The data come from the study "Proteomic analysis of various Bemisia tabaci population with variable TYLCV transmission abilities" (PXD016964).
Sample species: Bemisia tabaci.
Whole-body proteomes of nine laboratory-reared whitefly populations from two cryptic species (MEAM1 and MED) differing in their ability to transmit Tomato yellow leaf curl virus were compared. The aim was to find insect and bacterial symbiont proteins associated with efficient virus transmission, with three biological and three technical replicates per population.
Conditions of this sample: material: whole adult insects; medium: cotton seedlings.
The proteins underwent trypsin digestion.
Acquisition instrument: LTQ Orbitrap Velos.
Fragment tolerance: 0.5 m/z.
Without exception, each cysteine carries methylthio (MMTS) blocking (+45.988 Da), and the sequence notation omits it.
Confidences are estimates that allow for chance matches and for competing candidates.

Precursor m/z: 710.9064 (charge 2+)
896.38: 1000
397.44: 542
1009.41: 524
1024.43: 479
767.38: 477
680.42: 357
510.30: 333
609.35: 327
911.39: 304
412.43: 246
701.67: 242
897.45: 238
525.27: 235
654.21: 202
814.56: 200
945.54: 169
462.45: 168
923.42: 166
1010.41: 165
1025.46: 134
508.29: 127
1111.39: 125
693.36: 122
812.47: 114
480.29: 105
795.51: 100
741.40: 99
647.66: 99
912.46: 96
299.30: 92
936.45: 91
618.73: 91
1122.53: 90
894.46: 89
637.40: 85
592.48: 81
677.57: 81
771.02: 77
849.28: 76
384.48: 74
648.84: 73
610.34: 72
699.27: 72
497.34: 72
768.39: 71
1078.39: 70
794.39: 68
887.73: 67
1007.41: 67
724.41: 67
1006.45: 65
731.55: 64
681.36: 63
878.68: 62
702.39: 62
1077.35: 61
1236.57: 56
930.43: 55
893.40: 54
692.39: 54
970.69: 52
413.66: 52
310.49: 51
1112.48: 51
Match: ALNLLESAVISYK
Reliability: near certain
Lower-ranked matches: none close
Modifications: none | Formula: C65H109N15O20 | Bond coverage: 10 of 12 | Source protein: Hypoxia up-regulated protein 1 (BEMITA_LOCUS5271, A0A9P0A9G0) | Protein positions: 686-698 | Precursor neutral mass: 1419.798 Da
Assigned peaks: 299.30: b3, 397.44: y3, 412.43: b4, 497.34: a5, 508.29: b5-17, 510.30: y4, 525.27: b5, 609.35: y5, 610.34: y5 iso1, 618.73: y11^2, 637.40: b6-17, 654.21: b6, 680.42: y6, 681.36: y6 iso1, 701.67: p-18^2, 724.41: b7-17, 741.40: b7, 767.38: y7, 768.39: y7 iso1, 794.39: b8-18, 795.51: b8-17, 812.47: b8, 893.40: b9-18, 894.46: b9-17, 896.38: y8, 897.45: y8 iso1, 911.39: b9, 912.46: b9 iso1, 1006.45: b10-18, 1007.41: b10-17, 1009.41: y9, 1010.41: y9 iso1, 1024.43: b10, 1025.46: b10 iso1, 1111.39: b11, 1112.48: b11 iso1, 1122.53: y10, 1236.57: y11